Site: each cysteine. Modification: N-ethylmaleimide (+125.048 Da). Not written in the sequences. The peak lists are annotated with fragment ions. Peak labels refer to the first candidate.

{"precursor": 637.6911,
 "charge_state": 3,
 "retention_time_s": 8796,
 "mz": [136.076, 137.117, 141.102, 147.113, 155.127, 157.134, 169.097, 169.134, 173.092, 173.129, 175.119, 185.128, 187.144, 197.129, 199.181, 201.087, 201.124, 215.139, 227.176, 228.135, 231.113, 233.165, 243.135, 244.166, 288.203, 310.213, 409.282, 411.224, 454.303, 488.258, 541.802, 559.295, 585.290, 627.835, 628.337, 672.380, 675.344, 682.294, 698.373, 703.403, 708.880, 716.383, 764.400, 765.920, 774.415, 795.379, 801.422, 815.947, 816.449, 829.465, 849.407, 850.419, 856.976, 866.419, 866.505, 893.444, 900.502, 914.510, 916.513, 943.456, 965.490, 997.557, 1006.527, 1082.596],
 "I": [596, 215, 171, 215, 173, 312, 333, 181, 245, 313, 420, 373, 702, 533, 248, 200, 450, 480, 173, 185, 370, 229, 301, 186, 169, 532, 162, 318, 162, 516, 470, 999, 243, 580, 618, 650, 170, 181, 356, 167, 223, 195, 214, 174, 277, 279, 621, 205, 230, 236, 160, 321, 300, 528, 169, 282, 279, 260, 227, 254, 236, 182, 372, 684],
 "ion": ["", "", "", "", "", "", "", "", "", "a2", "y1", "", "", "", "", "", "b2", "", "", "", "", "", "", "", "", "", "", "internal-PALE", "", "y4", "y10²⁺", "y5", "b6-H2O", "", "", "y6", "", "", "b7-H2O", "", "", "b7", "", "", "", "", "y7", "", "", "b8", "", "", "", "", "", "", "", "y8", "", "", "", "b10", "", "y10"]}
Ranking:
  ISSVQ[Deamidated]SIIPALELANAQR - probable, 95%
Elemental formula: C83H143N23O28
Calculated monoisotopic mass: 1910.0473 Da
Precursor mass error: +2.2 ppm
Cleavages seen: 9 of 17
Protein: Heat shock protein 60A (Hsp60A, O02649)
Organism: Drosophila melanogaster
Neutral mass: 1910.051 Da
Order not shown by the fragments: I1-S2, S3-I7, P9-A10, N15-Q17

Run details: The sample material stems from Drosophila melanogaster. Conditions of this sample: strain: S2R+; material: cells; silac mix: Hakai knockdown (heavy) vs lacZ control knockdown (light), forward. Digestion of the proteins employed trypsin. Mass spectrometer Q Exactive Plus, fragmentation HCD.